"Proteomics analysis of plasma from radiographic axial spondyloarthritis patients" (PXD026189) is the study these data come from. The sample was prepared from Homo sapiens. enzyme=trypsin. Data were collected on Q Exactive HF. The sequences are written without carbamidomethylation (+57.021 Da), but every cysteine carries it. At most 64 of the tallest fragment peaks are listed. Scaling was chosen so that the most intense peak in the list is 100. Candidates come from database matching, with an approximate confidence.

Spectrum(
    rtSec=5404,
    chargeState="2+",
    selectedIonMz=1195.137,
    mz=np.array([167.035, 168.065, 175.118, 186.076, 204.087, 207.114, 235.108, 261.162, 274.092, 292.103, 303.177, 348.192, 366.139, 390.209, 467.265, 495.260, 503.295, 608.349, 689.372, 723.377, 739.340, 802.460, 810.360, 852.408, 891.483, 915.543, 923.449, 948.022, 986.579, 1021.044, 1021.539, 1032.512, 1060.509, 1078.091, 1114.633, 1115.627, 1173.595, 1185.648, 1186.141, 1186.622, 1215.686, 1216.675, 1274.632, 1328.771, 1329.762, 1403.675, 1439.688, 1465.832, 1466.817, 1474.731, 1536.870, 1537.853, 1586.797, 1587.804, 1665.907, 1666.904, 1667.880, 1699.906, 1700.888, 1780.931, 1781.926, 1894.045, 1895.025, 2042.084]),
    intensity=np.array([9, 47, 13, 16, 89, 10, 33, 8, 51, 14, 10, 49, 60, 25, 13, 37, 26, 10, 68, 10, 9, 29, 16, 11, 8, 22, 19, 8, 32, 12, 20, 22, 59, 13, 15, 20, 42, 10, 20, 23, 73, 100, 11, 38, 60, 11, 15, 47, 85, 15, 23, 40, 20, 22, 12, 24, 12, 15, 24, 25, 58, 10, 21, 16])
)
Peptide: AYIFIDEAHITQ[+0.9840]ALIWLSQR
Posterior probability: 98%
Chemical formula: C112H169N27O31 | From protein: Alpha-2-macroglobulin (A2M, P01023) | Measured neutral mass: 2388.259 Da | Residues whose order the peaks leave open: A1-Y2
Peak assignments:
- 175.118: y1
- 207.114: a2
- 235.108: b2
- 261.162: internal IF
- 303.177: y2
- 348.192: b3
- 390.209: y3
- 467.265: a4
- 495.260: b4
- 503.295: y4
- 608.349: b5
- 689.372: y5
- 723.377: b6
- 802.460: y6
- 852.408: b7
- 915.543: y7
- 923.449: b8
- 948.022: y16(2+)
- 986.579: y8
- 1021.539: y17(2+)
- 1032.512: a9
- 1060.509: b9
- 1078.091: y18(2+)
- 1115.627: y9
- 1173.595: b10
- 1186.141: p-H2O(2+)
- 1186.622: p-NH3(2+)
- 1216.675: y10
- 1274.632: b11
- 1329.762: y11
- 1403.675: b12
- 1466.817: y12
- 1474.731: b13
- 1537.853: y13
- 1587.804: b14
- 1666.904: y14
- 1700.888: b15
- 1781.926: y15
- 1895.025: y16
- 2042.084: y17